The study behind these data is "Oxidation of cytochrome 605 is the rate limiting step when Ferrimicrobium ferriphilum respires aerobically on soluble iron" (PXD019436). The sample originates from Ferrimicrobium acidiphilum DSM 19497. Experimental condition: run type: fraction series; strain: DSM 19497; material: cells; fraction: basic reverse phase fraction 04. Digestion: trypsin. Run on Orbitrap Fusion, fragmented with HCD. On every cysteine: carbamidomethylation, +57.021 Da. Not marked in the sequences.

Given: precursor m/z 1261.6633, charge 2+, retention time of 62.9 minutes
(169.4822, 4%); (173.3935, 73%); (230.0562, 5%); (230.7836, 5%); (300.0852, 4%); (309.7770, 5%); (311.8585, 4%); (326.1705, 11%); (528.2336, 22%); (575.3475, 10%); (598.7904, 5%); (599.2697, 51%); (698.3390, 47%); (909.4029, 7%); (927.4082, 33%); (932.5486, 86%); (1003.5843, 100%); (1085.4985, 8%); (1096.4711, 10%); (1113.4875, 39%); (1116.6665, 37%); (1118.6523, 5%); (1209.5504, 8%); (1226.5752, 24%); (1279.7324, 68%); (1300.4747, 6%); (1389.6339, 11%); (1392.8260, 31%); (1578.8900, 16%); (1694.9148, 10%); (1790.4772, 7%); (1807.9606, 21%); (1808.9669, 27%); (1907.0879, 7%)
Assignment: QITSDAVNDWLYIAPFITVIDK
Assignment confidence: 90%
Next best: none close
PTMs: none
Molecular formula: C118H180N26O35
Precursor error: +0.6 ppm
Bond coverage: 8 of 21
Organism: Ferrimicrobium acidiphilum
Precursor neutral mass: 2521.312 Da
Stretches of unproven order: Q1-V7, N8-D9, P15-I17, T18-K22
Peaks accounted for:
- y5, 575.3475
- y8 +PFI, 932.5486
- y9 +A, 1003.5843
- y10 +I, 1116.6665
- y11 +Y, 1279.7324
- y12 +L, 1392.8260
- y13 +W, 1578.8900
- y15 +ND, 1807.9606
- b3-NH3, 326.1705
- b5-NH3, 528.2336
- b6-NH3, 599.2697
- b7-NH3, 698.3390
- b9-NH3, 927.4082
- b10-NH3, 1113.4875
- b11-NH3, 1226.5752
- b12-NH3, 1389.6339
- y15 13C, 1808.9669